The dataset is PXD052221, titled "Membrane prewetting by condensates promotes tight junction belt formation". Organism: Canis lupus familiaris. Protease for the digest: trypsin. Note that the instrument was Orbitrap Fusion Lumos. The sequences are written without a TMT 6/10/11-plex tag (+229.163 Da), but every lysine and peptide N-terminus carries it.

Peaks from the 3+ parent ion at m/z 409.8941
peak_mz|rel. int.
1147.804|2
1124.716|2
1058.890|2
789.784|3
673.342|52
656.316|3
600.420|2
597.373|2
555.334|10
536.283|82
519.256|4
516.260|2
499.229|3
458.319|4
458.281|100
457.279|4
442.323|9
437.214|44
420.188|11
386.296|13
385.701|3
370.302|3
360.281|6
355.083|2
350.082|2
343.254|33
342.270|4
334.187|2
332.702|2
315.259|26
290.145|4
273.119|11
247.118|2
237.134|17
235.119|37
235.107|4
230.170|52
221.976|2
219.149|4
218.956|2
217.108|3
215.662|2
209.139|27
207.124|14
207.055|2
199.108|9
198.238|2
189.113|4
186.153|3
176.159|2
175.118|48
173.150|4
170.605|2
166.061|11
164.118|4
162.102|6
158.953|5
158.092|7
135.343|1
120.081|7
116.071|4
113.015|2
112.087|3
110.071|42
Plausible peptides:
1. IDPHVFDR: 0.99
Molecular formula: C53[13C]4H87N14[15N]O15 | Error: -0.5 ppm | Explained intensity: 82% | Backbone bonds with an ion: 7 of 7 | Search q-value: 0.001 | Source protein: Phospholipase A2 (PLA2G4A, A0A8C0LRN9) | Protein's organism: Canis lupus | Measured neutral mass: 1226.660 Da
Interpreted peaks:
458.281 b2
536.283 y4
230.170 tag ion
673.342 y5
175.118 y1
437.214 y3
110.071 imm H
235.119 internal PH
343.254 b1
209.139 internal HV-CO
315.259 a1
237.134 internal HV
207.124 internal PH-CO
420.188 y3-NH3
273.119 y2-NH3
555.334 b3
158.092 y1-NH3
120.081 imm F
290.145 y2
519.256 y4-NH3
385.701 y6^2
112.087 imm R-NH3
499.229 internal HVFD
656.316 y5-NH3
334.187 internal PHV